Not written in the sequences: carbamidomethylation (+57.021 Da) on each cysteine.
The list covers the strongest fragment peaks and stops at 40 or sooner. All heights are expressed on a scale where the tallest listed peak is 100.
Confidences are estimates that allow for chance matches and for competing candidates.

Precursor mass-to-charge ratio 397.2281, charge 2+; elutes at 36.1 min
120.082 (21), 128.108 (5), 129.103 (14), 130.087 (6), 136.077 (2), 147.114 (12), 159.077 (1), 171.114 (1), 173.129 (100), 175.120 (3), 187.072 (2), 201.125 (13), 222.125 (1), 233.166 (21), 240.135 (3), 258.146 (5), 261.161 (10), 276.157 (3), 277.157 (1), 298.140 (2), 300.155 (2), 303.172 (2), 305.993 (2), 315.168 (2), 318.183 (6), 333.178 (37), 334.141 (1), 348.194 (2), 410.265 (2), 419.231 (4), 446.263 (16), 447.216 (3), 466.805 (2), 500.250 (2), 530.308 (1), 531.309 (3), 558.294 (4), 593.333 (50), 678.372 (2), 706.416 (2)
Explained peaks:
- Imm-F, 120.08
- y1-H2O, 129.10
- y1-NH3, 130.09
- y1, 147.11
- int GE-CO, 159.08
- int IG, 171.11
- a2, 173.13
- int GE, 187.07
- b2, 201.13
- int LF-CO, 233.17
- y2-H2O, 258.15
- int LF, 261.16
- y2, 276.16
- int IGE, 300.16
- y3-H2O, 315.17
- int FIG, 318.18
- y3, 333.18
- b3, 348.19
- y4, 446.26
- y5, 593.33
- y6, 706.42
Hits:
  SLFIGEK	fair, 70%
  SLFLGQ[+0.9840]K	speculative, 20%
Observed mass: 792.442 Da

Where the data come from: The sample comes from Homo sapiens. Proteins were cut into peptides with trypsin. Fragmentation technique: HCD.